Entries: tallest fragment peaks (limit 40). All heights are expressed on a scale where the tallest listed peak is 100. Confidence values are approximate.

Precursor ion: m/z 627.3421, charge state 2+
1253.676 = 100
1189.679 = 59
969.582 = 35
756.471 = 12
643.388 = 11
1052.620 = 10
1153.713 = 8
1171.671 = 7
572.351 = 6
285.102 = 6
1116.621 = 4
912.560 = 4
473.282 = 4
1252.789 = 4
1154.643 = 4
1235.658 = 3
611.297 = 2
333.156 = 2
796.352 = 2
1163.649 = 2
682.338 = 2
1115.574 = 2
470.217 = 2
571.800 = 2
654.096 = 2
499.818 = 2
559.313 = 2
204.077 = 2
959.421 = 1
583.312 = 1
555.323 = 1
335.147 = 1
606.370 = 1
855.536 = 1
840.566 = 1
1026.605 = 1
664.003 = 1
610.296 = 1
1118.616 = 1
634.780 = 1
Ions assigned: 473.28 = y4, 572.35 = y5, 643.39 = y6, 756.47 = y7, 855.54 = y8, 912.56 = y9, 969.58 = y10, 1116.62 = y11, 285.10 = b2, 611.30 = b6, 682.34 = b7, 555.32 = y5-17, 1052.62 = y11-64, 335.15 = b4-64, 1253.68 = precursor
Top hit: HM(ox)GGVLAVANIR 0.99
Explained intensity: 64% | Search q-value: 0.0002

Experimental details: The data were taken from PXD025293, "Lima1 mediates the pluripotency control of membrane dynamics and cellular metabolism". The sample was sourced from Mus musculus. Digestion protease: trypsin. Instrument of acquisition: timsTOF Pro. Processing: isotope clusters collapsed and converted to charge 1; other peaks left as measured.